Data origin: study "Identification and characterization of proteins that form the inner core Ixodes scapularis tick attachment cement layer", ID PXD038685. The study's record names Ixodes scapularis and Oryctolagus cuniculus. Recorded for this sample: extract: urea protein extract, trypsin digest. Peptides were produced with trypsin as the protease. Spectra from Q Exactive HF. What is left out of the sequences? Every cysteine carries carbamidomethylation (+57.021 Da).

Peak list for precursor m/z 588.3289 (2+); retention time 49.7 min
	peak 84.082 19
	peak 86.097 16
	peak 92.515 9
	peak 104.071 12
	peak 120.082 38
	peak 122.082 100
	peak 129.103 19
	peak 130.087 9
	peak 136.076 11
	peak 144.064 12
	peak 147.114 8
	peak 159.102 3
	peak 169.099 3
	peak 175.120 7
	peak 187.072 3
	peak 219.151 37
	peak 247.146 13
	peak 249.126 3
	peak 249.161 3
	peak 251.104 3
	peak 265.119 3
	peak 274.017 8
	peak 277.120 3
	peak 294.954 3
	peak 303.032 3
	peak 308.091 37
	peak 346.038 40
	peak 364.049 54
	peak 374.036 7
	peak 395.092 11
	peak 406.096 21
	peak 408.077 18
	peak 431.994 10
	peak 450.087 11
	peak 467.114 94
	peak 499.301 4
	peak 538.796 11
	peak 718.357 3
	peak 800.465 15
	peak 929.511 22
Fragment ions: 84.082 [immonium K-17], 86.097 [immonium L/I], 120.082 [immonium F], 129.103 [y(1)-18], 130.087 [y(1)-17], 147.114 [y(1)], 219.151 [a(2)], 247.146 [b(2)], 538.796 [y(9)(2+)], 718.357 [b(6)], 800.465 [y(7)], 929.511 [y(8)]
Peptide call: VFEGERPLTK
Confidence: 0.85
Other candidates: another sequence or form (prob. 0.15)
Mods: none | Molecular formula: C53H86N14O16 | Theoretical neutral mass: 1174.6346 Da | Error: +7.3 ppm | Intensity explained: 30% | Cleavages seen: 5 of 9 | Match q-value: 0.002 | Source protein: Heat shock protein, putative (8051659, B7PEN4) | Protein positions: 469-478 | Peptide ends: one end was not made by the enzyme